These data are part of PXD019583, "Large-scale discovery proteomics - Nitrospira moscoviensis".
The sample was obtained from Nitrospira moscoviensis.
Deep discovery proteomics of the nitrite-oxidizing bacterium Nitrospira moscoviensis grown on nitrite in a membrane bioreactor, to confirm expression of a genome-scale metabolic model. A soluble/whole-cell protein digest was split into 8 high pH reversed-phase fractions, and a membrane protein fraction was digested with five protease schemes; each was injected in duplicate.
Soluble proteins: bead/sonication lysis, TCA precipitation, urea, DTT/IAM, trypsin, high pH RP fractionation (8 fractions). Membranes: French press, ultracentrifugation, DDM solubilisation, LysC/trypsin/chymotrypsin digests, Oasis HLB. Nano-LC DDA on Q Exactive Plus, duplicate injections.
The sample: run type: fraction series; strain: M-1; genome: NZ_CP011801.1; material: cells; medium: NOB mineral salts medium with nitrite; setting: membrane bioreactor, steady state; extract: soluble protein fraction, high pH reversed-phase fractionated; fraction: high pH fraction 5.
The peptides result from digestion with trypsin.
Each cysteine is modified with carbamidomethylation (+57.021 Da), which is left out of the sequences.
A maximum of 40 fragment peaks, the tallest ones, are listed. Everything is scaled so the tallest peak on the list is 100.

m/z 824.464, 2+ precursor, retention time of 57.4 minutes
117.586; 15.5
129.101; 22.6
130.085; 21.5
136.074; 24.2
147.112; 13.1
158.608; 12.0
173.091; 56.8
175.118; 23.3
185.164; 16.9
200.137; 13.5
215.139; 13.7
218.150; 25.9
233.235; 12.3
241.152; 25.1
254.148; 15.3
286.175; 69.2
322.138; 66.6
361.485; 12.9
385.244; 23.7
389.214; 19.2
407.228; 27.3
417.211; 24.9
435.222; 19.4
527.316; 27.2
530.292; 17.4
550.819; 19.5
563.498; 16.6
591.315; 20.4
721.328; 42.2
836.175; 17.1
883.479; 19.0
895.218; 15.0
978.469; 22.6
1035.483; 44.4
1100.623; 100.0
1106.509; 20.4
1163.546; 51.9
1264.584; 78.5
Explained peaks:
147.11	y1+
218.15	y2+
1100.62	y10+
550.82	y10++
322.14	b3+
435.22	b4+
129.10	y1-H2O+
130.09	y1-NH3+
200.14	y2-H2O+
417.21	b4-H2O+
530.29	b5-H2O+
407.23	a4+
385.24	int. GTLL
136.07	immonium Y
Proposed peptide: YGTLLPDKTIQSIAK (probable)
Mods: none; Formula: C75H126N18O23; Calculated mass: 1646.9243 Da; Cleavages seen: 5 of 14; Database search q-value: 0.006; Order not fixed by the main ion series: Y1-T3, P6-I13